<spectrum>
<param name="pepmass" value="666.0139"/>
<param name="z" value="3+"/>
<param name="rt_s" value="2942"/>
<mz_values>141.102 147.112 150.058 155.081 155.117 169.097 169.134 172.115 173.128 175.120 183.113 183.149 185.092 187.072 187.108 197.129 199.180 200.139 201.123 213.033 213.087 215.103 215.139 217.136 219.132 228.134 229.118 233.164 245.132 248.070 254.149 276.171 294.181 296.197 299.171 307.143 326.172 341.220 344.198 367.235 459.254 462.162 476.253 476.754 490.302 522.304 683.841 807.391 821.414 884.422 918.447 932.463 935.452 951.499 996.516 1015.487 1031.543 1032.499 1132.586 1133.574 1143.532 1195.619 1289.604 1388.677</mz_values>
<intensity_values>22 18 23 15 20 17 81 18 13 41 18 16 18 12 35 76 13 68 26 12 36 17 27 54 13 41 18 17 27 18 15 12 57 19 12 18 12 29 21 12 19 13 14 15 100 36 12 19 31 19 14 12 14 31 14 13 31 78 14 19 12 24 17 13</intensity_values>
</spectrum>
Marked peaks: 175.120 [y1+ +R]; 459.254 [y3+ +FH]; 807.391 [y6+ +YNA]; 935.452 [y7+ +Q]; 1032.499 [y8+ +P]; 1289.604 [y10+ +EQ]; 1388.677 [y11+ +V]; 228.134 [b2+ +NL]; 341.220 [b3+ +I]; 1015.487 [y8-NH3+]; 1143.532 [y9-NH3+]; 200.139 [a2+]; 296.197 [PVV internal]; 367.235 [APVV internal]
Peptide call: NLIAPVVEQPQYNAFHR
Assignment confidence: 90%
Other candidates: none in contention
Modifications: none
Chemical formula: C91H138N26O25
Calculated mass: 1995.0326 Da
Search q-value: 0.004
Source protein: Voltage-gated potassium channel subunit beta (MMYC01_203403, A0A175WAC4)
Residues: 188-204
Species: Madurella mycetomatis
Termini: one end was not made by the enzyme
Order not shown by the fragments: N1-L2, A4-V6, E8-Q9, Y12-A14, F15-H16

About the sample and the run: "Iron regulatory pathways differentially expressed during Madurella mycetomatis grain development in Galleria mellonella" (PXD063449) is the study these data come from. The sample was taken from Madurella mycetomatis. Sample conditions: strain: MM55; material: mycelia; treatment: iron limitation; time: 7 days; medium: iron-deplete yeast nitrogen base with glucose and glutamine, pH 6.5; extract: SDS lysate, FASP tryptic digest. Digested with trypsin. Instrument: Q Exactive (fragmentation by HCD).